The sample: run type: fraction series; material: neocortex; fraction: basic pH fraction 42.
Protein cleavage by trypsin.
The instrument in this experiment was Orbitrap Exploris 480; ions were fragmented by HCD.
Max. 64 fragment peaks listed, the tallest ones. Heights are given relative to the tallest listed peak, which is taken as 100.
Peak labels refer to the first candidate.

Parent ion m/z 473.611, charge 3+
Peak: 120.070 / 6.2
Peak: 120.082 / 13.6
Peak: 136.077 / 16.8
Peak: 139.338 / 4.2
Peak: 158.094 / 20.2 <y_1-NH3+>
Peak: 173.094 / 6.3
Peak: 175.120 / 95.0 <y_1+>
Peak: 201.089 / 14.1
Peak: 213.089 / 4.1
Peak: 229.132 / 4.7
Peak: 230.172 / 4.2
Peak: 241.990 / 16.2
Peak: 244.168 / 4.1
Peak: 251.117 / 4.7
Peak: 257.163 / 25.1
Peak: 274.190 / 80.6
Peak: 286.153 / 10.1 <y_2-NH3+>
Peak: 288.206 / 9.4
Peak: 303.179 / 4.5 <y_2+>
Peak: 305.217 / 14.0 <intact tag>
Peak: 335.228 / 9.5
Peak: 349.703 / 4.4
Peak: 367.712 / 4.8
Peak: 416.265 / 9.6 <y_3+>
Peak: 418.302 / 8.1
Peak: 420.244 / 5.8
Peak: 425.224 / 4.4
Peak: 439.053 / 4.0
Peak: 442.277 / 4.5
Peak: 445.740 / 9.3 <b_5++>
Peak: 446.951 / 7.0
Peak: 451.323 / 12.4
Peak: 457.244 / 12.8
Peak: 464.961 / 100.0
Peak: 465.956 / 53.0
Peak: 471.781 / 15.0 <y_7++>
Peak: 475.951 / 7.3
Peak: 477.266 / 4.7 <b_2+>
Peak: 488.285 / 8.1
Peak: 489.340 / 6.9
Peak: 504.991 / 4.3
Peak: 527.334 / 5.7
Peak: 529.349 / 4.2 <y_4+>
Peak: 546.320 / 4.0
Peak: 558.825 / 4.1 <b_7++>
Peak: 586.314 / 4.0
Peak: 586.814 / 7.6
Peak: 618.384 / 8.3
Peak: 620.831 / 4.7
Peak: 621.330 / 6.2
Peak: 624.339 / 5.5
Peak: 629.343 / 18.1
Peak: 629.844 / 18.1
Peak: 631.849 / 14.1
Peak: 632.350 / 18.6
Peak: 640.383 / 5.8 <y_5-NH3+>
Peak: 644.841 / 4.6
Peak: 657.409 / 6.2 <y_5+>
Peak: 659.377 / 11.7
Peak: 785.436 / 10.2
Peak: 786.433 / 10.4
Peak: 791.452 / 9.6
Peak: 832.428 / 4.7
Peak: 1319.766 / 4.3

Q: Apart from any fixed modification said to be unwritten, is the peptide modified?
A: Yes, this peptide has a TMTpro tag on the N-terminus.

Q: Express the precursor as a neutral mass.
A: 1417.811 Da, obtained as 3 × (m/z − 1.00728).

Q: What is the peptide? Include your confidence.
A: [+304.2071]-GDREQLLQR
Estimated confidence: almost certain
Could also be: none found

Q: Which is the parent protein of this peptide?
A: 14-3-3 protein eta (Ywhah, P68510), residues 2 to 10.

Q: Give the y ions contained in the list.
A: y1, y2, y3, y4, y5 and y7.